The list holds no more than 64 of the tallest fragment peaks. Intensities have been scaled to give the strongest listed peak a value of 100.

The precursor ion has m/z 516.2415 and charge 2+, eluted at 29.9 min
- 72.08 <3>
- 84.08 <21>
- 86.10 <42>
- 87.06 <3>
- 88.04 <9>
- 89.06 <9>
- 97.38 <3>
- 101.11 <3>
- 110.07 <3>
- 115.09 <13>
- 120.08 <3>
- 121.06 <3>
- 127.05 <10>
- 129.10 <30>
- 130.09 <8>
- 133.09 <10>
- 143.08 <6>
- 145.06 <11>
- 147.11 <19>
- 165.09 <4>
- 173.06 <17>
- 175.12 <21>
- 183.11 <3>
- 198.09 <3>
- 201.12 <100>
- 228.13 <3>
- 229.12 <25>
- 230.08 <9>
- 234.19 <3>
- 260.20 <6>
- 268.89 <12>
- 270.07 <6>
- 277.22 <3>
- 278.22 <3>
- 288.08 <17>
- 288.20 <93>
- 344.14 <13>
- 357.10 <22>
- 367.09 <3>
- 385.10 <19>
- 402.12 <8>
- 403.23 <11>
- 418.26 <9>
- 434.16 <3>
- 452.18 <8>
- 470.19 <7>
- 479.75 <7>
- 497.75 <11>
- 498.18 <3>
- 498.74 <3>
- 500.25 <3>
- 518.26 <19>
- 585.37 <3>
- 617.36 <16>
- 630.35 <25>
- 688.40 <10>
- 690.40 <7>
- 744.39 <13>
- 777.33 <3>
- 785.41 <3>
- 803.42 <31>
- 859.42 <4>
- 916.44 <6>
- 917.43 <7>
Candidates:
1. N[+0.9840]GDNINDIR (95%)
Monoisotopic mass: 1030.4680 Da | Explained intensity: 39% | Bond coverage: 7 of 8 | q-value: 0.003 | Neutral mass: 1030.468 Da
Fragment annotation: y1 = 175.12 | y2 = 288.20 | y3 = 403.23 | y5 = 630.35 | y6 = 744.39 | y7 = 859.42 | y8 = 916.44 | b2 = 173.06 | b3 = 288.08 | b4 = 402.12 | y4-NH3 = 500.25 | b3-H2O = 270.07 | b4-NH3 = 385.10 | b5-NH3 = 498.18 | a1 = 88.04 | a2 = 145.06 | Imm-L/I = 86.10 | Imm-N = 87.06 | y8 isotope = 917.43

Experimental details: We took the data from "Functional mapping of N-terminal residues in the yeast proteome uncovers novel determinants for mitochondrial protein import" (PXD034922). The material is from Saccharomyces cerevisiae. Sample details: strain: BY4741; material: cells; genotype: ARD1-protein A tagged; treatment: bait Ard1p (NatA); extract: IgG affinity purification of translating ribosomes (sel-TRAP). Proteins were proteolysed with trypsin. Spectra were recorded on Q Exactive using HCD fragmentation.